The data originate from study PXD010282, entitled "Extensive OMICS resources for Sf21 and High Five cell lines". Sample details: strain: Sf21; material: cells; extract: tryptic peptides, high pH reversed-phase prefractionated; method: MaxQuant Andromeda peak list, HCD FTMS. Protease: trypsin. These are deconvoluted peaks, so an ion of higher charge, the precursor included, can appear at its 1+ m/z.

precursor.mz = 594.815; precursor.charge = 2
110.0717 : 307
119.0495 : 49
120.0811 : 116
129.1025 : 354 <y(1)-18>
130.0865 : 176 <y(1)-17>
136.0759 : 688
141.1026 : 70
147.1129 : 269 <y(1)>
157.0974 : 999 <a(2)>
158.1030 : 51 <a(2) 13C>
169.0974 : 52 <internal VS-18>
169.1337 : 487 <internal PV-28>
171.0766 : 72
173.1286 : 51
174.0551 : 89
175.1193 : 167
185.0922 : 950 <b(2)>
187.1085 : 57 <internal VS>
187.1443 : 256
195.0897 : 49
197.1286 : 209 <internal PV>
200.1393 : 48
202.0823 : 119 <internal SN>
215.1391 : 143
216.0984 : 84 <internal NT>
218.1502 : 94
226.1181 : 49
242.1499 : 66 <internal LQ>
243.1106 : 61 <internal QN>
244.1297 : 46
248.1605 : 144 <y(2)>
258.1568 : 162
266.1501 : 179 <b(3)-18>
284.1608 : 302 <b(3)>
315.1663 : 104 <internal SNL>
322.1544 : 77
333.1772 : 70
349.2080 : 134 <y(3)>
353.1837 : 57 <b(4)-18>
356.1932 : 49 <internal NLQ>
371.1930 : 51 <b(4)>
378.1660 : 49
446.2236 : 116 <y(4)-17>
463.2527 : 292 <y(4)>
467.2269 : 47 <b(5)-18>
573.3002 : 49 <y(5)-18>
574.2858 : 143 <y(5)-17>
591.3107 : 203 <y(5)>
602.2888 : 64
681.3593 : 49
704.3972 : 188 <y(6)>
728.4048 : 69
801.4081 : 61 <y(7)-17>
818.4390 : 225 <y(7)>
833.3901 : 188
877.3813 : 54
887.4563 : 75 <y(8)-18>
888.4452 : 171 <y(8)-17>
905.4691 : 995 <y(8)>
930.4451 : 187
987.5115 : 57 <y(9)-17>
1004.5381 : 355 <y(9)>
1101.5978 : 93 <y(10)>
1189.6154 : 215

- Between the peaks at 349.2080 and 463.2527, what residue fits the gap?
  That is a gap of 114.0447, so it matches asparagine (N) (residue mass 114.0429).

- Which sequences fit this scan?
  SPVSNLQNTTK (prob. 0.99)

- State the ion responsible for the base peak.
  m/z 157.0974: a(2), the first 2 residues (SP), charge 1+, minus CO.